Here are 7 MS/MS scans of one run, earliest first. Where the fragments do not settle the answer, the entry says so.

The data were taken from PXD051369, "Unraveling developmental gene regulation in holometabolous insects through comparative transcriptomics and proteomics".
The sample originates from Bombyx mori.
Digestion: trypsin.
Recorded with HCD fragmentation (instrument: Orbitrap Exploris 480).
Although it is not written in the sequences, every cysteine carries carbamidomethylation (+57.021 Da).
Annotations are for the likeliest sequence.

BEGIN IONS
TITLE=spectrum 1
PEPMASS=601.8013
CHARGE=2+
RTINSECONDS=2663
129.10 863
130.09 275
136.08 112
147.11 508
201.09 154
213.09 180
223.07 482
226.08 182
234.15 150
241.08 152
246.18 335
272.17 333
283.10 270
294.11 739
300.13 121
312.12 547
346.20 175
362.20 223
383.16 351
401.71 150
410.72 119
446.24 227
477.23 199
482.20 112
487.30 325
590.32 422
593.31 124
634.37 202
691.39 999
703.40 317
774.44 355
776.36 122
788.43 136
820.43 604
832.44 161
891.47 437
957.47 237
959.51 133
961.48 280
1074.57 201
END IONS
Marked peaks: 147.11 y1 +K, 234.15 y2 +S, 362.20 y4 +GA, 477.23 y5 +N(deam), 590.32 y6 +L, 703.40 y7 +I, 774.44 y8 +A, 959.51 y10 +GQ, 129.10 y1-H2O, 130.09 y1-NH3, 226.08 b2-H2O, 283.10 b3-H2O, 482.20 b5-H2O
Best candidate: ENGQAILN(deam)GASK [90%]
Molecular formula: C49H83N15O20; Matched intensity: 33%

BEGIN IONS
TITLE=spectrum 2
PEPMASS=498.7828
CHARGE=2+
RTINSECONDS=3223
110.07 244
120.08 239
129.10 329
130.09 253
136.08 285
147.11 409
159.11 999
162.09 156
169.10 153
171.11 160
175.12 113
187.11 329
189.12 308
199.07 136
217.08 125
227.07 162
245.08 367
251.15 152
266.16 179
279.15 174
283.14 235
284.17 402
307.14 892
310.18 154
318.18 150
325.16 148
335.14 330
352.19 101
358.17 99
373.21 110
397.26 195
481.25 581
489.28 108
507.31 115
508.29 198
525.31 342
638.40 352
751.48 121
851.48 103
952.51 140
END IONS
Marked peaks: 147.11 y1 +K, 284.17 y2 +H, 397.26 y3 +L, 525.31 y4 +Q, 638.40 y5 +L, 751.48 y6 +L, 245.08 b2 +ED, 358.17 b3 +L, 129.10 y1-H2O, 130.09 y1-NH3, 266.16 y2-H2O, 507.31 y4-H2O, 508.29 y4-NH3, 227.07 b2-H2O, 217.08 a2, 489.28 prec-H2O++, 110.07 Imm-H
Best candidate: EDLLQLHK as its M+1 isotope [99%]
Molecular formula: C44H74N12O14; Matched intensity: 39%

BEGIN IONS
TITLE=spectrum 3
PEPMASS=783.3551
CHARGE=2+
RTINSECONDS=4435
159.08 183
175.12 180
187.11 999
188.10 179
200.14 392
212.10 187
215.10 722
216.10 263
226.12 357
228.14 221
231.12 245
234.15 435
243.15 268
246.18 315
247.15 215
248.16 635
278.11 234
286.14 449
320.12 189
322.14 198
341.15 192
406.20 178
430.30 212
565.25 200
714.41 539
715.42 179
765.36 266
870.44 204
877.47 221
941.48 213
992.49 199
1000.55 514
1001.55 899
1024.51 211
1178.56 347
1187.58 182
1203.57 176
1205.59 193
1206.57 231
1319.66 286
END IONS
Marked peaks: 248.16 y2 +TK, 870.44 y6, 941.48 y7 +A, 1203.57 y9 +DF, 216.10 b2 +NT, 188.10 a2
Best candidate: NTM(ox)DFAYQLW(diox)TK [35%]

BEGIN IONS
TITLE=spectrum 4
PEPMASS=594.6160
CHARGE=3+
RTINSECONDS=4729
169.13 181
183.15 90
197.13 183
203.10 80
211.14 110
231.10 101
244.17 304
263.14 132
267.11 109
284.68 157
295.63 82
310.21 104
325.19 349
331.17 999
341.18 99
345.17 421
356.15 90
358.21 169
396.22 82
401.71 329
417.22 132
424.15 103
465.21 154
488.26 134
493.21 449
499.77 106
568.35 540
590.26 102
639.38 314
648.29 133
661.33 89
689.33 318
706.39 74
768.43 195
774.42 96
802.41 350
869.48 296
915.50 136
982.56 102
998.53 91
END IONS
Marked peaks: 417.22 y4, 488.26 y5 +A, 648.29 y6 +C
Best candidate: LFQLHESFMCAGGQR as its M+1 isotope [60%]

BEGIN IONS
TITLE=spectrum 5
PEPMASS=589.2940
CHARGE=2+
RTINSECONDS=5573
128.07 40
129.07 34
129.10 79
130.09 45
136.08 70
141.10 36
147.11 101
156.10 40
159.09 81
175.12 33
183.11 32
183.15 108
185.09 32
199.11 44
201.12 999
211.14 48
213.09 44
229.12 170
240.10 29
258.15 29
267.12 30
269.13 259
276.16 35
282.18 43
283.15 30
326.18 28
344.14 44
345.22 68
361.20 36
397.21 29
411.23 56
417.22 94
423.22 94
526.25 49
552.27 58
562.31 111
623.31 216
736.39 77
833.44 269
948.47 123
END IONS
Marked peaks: 147.11 y1 +K, 276.16 y2 +E, 423.22 y3 +F, 552.27 y4 +E, 623.31 y5 +A, 736.39 y6 +I, 833.44 y7 +P, 417.22 y7++, 948.47 y8 +D, 229.12 b2 +DI, 344.14 b3 +D, 129.10 y1-H2O, 130.09 y1-NH3, 258.15 y2-H2O, 201.12 a2, 183.15 int(PI-CO), 185.09 int(DP-CO), 211.14 int(PI), 213.09 int(DP), 282.18 int(PIA), 411.23 int(PIAE)
Best candidate: DIDPIAEFEK as its M+1 isotope [99%]
Molecular formula: C53H81N11O19; Matched intensity: 72%

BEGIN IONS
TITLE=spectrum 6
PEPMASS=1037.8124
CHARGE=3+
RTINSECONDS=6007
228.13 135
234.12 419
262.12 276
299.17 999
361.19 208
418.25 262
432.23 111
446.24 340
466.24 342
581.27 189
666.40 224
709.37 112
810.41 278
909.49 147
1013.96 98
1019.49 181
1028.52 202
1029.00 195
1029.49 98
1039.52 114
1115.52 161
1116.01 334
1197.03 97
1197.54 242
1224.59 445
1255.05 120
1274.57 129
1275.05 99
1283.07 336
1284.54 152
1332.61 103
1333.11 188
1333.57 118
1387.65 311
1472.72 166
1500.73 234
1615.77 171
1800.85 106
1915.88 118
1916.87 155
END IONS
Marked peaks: 466.24 y3 +YQR, 581.27 y4 +D, 709.37 y5 +K, 810.41 y6 +T, 909.49 y7 +V, 1224.59 y10 +GEE, 1387.65 y11 +Y, 1500.73 y12 +L, 1615.77 y13 +D, 1800.85 y15 +NA, 1915.88 y16 +D, 1115.52 y18++ +WQ, 1197.03 y19++ +Y, 1283.07 y21++ +GN(deam), 1332.61 y22++ +V, 299.17 b3 +AIN, 446.24 b4 +F, 1013.96 y17-NH3++, 1274.57 y21-NH3++, 418.25 a4, 228.13 int(IN), 234.12 int(NF-CO), 262.12 int(NF), 361.19 int(NFV), 1116.01 y18++ 13C, 1197.54 y19++ 13C, 1333.11 y22++ 13C, 1916.87 y16 13C
Best candidate: AINFVGN(deam)YWQDNADLYGEEVTKDYQR as its M+2 isotope [80%]; else AINFVGNYWQ(deam)DNADLYGEEVTKDYQR as its M+2 isotope [5%]

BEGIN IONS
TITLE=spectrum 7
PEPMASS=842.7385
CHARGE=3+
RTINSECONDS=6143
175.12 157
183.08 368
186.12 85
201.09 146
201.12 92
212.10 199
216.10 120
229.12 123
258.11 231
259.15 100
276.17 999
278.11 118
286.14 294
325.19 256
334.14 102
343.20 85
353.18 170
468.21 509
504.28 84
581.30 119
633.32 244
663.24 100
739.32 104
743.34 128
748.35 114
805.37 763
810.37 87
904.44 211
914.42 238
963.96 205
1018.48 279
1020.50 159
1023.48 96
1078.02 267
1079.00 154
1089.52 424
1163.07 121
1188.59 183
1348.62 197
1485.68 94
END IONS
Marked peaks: 175.12 y1 +R, 276.17 y2 +T, 504.28 y4 +LD, 633.32 y5 +E, 748.35 y6 +D, 805.37 y7 +G, 904.44 y8 +V, 1018.48 y9 +N, 1089.52 y10 +A, 1188.59 y11 +V, 1348.62 y12 +C, 1485.68 y13 +H, 743.34 y13++, 914.42 y16++ +NLD, 963.96 y17++ +V, 1020.50 y18++ +L, 1078.02 y19++ +D, 1163.07 y21++ +GL, 201.09 b2 +EA, 258.11 b3 +G, 183.08 b2-H2O, 353.18 b4-H2O, 468.21 b5-H2O, 581.30 b6-H2O, 201.12 int(LD-CO), 229.12 int(LD), 286.14 int(GLD)
Best candidate: EAGLDLVNLDHCVANVGDELDTR as its M+1 isotope [99%]
Molecular formula: C104H169N31O40S; Matched intensity: 81%